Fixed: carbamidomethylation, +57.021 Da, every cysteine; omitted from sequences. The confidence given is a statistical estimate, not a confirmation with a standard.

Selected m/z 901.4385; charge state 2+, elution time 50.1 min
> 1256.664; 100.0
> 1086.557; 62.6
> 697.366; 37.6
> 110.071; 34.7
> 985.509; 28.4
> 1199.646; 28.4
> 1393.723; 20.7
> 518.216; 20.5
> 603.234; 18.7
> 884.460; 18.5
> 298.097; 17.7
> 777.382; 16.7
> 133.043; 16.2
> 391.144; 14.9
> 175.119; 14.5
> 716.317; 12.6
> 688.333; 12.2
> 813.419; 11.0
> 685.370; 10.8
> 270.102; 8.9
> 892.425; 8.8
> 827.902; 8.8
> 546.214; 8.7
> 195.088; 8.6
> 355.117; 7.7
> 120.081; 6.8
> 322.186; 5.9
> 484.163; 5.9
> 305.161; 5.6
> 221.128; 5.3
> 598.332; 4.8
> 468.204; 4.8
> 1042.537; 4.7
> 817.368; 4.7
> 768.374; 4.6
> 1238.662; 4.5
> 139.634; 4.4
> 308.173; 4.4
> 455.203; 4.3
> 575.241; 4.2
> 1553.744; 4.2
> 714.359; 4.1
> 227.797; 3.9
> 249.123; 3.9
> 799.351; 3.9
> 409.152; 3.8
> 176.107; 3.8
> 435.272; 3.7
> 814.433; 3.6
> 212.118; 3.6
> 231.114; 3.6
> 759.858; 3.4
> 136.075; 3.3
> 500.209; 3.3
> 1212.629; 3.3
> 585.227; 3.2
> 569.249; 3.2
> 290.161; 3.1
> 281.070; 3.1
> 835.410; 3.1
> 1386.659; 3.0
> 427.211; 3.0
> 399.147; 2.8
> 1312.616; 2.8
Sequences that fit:
1) FTCHGLTTAQSYIFR (99%)
PTMs: only the fixed ones; Formula: C81H120N22O23S; Mass error: +0.4 ppm; Matched intensity: 88%; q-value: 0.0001; Protein match: Myomesin-1 (Myom1, Q62234); Protein positions: 776-790; Species: Mus musculus; Measured neutral mass: 1800.862 Da; Order not shown by the fragments: none
Labelled peaks: 175.119 is y1 +R; 322.186 is y2 +F; 435.272 is y3 +I; 598.332 is y4 +Y; 685.370 is y5 +S; 813.419 is y6 +Q; 884.460 is y7 +A; 985.509 is y8 +T; 1086.557 is y9 +T; 1199.646 is y10 +L; 1256.664 is y11 +G; 1393.723 is y12 +H; 697.366 is y12++; 1553.744 is y13 +C; 777.382 is y13++; 827.902 is y14++ +T; 249.123 is b2 +FT; 409.152 is b3 +C; 546.214 is b4 +H; 603.234 is b5 +G; 716.317 is b6 +L; 817.368 is b7 +T; 305.161 is y2-NH3; 1238.662 is y11-H2O; 768.374 is y13-H2O++; 231.114 is b2-H2O; 391.144 is b3-H2O; 585.227 is b5-H2O; 799.351 is b7-H2O; 221.128 is a2; 518.216 is a4; 575.241 is a5; 892.425 is parent-H2O++; 195.088 is internal-HG; 270.102 is internal-CH-CO; 298.097 is internal-CH; 308.173 is internal-HGL; 355.117 is internal-CHG; 399.147 is internal-TCH; 468.204 is internal-CHGL; 110.071 is H immonium; 120.081 is F immonium; 133.043 is C(cam) immonium; 136.075 is Y immonium

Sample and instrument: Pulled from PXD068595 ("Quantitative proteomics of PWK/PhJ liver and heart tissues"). Taxon: Mus musculus. Study of the PWK/PhJ mouse as a model of diet-induced steatohepatitis with cardiac dysfunction. Male and female mice housed at thermoneutral or room temperature were fed chow or Western diet, and liver and heart tissues were profiled by label-free proteomics. The sample: strain: PWK/PhJ; material: heart. Enzyme used for proteolysis: trypsin. How were the spectra acquired? On Orbitrap Exploris 480, using HCD.